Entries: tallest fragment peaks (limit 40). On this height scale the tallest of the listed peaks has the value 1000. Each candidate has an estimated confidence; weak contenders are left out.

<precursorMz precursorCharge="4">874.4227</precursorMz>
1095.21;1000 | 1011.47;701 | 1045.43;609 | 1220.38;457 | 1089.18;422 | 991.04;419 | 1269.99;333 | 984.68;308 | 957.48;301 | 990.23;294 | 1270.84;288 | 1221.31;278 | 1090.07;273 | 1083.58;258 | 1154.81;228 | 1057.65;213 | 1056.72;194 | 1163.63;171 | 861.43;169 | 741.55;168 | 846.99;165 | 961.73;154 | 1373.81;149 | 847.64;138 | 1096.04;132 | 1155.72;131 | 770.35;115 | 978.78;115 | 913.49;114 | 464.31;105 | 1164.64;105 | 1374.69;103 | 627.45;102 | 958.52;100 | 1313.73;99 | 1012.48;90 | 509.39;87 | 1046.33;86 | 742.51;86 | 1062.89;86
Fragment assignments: 464.31 = y(4)+, 627.45 = y(5)+, 741.55 = y(6)+, 957.48 = y(8)+, 1056.72 = y(9)+, 1045.43 = y(19)++, 1095.21 = y(30)+++, 1163.63 = b(22)++, 1220.38 = b(23)++, 1269.99 = b(24)++, 846.99 = b(24)+++, 1011.47 = b(28)+++, 509.39 = b(5)-H2O+, 1154.81 = b(22)-H2O++, 742.51 = y(6)+ M+1, 958.52 = y(8)+ M+1
Plausible peptides:
#1 IVNSISDAINHIETYGSGHTESIVSENYTSTR | probable
Molecular formula: C148H232N42O56
Mass error: +0.6 ppm
Bonds covered: 8 of 31
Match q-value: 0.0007
Neutral mass: 3493.662 Da
Stretches of unproven order: I1-V2, N3-E13, T14-S22, S25-E26, T29-R32

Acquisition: Species listed for the study: Bathymodiolus thermophilus and Bathymodiolus azoricus. Sample details: material: gill tissue. Protease used: trypsin. Fragment tolerance: 0.5 m/z.